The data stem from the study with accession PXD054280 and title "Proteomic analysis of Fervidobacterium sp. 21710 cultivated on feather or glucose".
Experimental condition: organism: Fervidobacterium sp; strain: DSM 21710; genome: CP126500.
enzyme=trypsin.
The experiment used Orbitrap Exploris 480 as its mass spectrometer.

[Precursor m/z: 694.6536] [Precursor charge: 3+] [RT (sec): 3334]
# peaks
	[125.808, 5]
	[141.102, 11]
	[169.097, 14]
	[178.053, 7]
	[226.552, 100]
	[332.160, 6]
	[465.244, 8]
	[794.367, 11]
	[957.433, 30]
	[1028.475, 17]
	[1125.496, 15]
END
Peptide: TWKEDPEAPAYVDDGFGGK, 0.60
Identified fragments: {"b_8": 957.433, "y_10": 1028.475, "y_8": 794.367, "y_5": 465.244, "internal-PAY": 332.160}